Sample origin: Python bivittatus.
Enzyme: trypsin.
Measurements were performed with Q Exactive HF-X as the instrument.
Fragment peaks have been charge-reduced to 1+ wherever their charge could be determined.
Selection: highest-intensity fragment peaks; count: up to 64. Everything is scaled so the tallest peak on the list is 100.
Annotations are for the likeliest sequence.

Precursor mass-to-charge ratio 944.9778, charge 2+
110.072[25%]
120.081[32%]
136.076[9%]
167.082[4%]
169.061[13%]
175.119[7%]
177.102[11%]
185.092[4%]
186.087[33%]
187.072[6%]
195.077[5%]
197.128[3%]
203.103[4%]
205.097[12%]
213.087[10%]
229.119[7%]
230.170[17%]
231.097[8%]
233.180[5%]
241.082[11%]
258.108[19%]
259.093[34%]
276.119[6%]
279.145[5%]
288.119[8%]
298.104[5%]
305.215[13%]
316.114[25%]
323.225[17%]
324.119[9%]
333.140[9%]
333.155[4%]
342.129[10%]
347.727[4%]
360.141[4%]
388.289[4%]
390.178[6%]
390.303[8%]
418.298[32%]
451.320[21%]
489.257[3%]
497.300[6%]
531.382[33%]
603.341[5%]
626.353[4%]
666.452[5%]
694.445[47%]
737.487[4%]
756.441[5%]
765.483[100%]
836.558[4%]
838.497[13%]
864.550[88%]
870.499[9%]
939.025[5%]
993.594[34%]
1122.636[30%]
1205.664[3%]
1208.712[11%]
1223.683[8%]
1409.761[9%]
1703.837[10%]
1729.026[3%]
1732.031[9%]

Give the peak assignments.
276.119 -> y2, 333.140 -> y3, 418.298 -> b1, 531.382 -> b2, 694.445 -> b3, 765.483 -> b4, 864.550 -> b5, 993.594 -> b6, 1122.636 -> b7, 1223.683 -> b8, 258.108 -> y2-18, 259.093 -> y2-17, 316.114 -> y3-17, 1205.664 -> b8-18, 390.303 -> a1, 666.452 -> a3, 737.487 -> a4, 836.558 -> a5, 169.061 -> int. EG-18, 177.102 -> int. GF-28, 186.087 -> int. GQ, 187.072 -> int. EG, 203.103 -> int. ET-28, 205.097 -> int. GF, 213.087 -> int. ET-18, 229.119 -> int. VE, 231.097 -> int. ET, 288.119 -> int. TEG, 333.155 -> int. FGQ, 342.129 -> int. EET-18, 360.141 -> int. EET, 390.178 -> int. GFGQ, 120.081 -> imm(F), 136.076 -> imm(Y), 305.215 -> tag ion

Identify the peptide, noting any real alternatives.
[+304.2071]-LLYAVEETEGFGQE, 99%

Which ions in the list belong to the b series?
b1, b2, b3, b4, b5, b6, b7 and b8.

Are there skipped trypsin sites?
No site was missed.

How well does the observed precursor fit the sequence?
A theoretical m/z of 944.9786 puts the error at -0.9 ppm.